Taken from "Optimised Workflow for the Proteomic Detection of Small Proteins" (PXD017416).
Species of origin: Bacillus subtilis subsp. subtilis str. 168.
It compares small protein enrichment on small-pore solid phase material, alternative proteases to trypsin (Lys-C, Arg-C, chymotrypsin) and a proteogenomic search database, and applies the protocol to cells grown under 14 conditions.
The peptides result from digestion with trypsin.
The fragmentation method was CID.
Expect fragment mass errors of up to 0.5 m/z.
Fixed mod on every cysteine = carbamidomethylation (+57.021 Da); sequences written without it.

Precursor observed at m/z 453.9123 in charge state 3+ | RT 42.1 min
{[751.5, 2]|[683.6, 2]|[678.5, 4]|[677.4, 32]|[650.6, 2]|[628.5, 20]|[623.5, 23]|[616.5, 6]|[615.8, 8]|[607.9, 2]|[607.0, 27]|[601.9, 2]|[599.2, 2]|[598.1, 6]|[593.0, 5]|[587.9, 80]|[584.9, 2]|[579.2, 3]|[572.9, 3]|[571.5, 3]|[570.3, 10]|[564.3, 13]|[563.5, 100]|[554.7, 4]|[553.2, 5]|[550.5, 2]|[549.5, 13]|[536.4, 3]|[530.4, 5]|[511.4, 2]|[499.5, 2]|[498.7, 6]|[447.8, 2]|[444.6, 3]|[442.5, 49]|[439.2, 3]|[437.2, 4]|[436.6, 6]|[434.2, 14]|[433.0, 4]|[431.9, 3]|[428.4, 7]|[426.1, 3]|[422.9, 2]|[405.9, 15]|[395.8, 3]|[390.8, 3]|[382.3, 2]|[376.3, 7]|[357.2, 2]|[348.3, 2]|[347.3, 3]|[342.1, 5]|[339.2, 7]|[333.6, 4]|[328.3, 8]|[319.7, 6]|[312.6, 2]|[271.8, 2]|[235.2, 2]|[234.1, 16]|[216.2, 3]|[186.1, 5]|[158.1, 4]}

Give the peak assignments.
y2 = 234.1 | y3 = 347.3 | y4 = 434.2 | y6 = 677.4 | y10(2+) = 587.9 | y11(2+) = 623.5 | b2 = 186.1 | b5 = 570.3 | a2 = 158.1 | y5 or b10(2+) = 563.5 | y6+i = 678.5

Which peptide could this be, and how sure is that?
NADRIINESLSK
Confidence in the match: very strong
Close rivals: none

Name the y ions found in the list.
y2, y3, y4, y6, y10 and y11.